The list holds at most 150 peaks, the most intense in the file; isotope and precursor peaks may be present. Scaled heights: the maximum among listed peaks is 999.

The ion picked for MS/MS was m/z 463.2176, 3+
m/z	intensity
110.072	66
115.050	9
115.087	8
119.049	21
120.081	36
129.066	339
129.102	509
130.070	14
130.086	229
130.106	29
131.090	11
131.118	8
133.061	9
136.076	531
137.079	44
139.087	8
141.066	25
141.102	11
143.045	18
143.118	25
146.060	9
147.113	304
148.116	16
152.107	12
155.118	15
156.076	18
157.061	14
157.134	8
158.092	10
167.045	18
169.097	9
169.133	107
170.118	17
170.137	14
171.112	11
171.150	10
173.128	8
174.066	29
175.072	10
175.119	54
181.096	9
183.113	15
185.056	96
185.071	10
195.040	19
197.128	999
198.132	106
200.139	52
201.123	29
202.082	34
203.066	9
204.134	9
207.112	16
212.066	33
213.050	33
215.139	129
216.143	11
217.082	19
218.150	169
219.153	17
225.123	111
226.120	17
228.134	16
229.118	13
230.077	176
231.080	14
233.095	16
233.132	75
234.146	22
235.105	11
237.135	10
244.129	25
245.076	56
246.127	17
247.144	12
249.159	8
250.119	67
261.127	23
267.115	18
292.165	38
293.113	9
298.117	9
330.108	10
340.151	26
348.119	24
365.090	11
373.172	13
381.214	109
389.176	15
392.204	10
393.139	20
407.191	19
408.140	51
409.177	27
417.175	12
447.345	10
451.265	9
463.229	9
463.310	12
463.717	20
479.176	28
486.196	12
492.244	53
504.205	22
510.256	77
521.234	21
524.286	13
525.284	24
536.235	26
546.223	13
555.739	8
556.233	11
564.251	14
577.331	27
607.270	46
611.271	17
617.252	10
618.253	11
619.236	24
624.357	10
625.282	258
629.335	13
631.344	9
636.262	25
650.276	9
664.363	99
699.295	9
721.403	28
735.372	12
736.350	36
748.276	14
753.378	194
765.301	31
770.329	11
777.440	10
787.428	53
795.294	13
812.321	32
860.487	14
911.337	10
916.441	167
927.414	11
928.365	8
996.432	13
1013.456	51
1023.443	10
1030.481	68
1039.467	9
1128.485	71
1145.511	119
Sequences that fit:
1. EIDNYKDEYAK (prob. 0.99)
Error: +0.5 ppm
Precursor neutral mass: 1386.631 Da
Peptide ends: one end was not made by the enzyme
Stretches of unproven order: E1-I2
Peak annotations: {"129.102": "y1-H2O", "130.086": "y1-NH3", "130.106": "y1-H2O iso1", "131.090": "y1-NH3 iso1", "136.076": "Imm-Y", "137.079": "Imm-Y iso1", "147.113": "y1", "148.116": "y1 iso1", "200.139": "y2-H2O", "201.123": "y2-NH3", "202.082": "internal DN-CO", "215.139": "a2", "216.143": "a2 iso1", "217.082": "internal DE-CO", "218.150": "y2", "219.153": "y2 iso1", "225.123": "b2-H2O", "229.118": "internal ID", "230.077": "internal DN", "231.080": "internal DN iso1", "244.129": "internal KD", "245.076": "internal DE", "292.165": "internal YK", "293.113": "internal EY", "340.151": "b3-H2O", "373.172": "internal KDE", "381.214": "y3", "393.139": "internal DNY", "407.191": "internal YKD", "408.140": "internal DEY", "479.176": "internal DEYA", "492.244": "y4-H2O", "510.256": "y4", "521.234": "internal DNYK", "536.235": "internal YKDE", "564.251": "y9-H2O 2+", "607.270": "y5-H2O", "617.252": "b5-H2O", "625.282": "y5", "735.372": "y6-H2O", "736.350": "y6-NH3", "753.378": "y6", "916.441": "y7", "1013.456": "y8-NH3", "1030.481": "y8", "1128.485": "y9-NH3", "1145.511": "y9"}

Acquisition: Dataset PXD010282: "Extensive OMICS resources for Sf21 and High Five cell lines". The study covers Spodoptera frugiperda and Trichoplusia ni. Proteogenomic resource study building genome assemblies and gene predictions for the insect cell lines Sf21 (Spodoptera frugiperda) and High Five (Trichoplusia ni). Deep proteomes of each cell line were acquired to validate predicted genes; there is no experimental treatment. Conditions of this sample: strain: Sf21; material: cells; extract: tryptic peptides, high pH reversed-phase prefractionated; method: MaxQuant Andromeda peak list, HCD FTMS. For digestion, trypsin was used. The software merged each recognised isotope cluster into one peak at charge 1.